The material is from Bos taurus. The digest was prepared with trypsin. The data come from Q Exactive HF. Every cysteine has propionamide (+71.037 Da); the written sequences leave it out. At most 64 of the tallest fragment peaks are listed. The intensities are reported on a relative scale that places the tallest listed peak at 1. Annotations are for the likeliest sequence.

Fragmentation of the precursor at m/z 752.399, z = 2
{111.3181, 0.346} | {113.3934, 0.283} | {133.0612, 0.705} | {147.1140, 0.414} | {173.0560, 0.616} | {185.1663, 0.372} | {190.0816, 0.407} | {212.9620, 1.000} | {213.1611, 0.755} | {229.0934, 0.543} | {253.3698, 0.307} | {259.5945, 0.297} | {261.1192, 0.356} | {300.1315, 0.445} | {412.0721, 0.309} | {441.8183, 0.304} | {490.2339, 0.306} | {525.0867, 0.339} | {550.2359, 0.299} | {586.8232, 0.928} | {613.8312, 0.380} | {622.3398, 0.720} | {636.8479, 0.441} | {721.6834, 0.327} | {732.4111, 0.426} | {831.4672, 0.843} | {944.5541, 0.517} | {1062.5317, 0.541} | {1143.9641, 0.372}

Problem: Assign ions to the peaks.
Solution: 133.0612 -> y1, 190.0816 -> y2, 261.1192 -> y3, 213.1611 -> b2, 732.4111 -> b7, 831.4672 -> b8, 944.5541 -> b9, 586.8232 -> b11++, 622.3398 -> b12++, 173.0560 -> y2-NH3, 613.8312 -> b12-NH3++, 185.1663 -> a2, 229.0934 -> int NN, 300.1315 -> int NNA

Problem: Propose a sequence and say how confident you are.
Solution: VIGHPDIVINNAAGN 0.99

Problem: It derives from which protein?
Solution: 2,4-dienoyl-CoA reductase [(3E)-enoyl-CoA-producing], mitochondrial (DECR1, A0A3Q1LNW7), residues 128 to 142.

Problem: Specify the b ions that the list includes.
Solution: b2, b7, b8, b9, b11 and b12.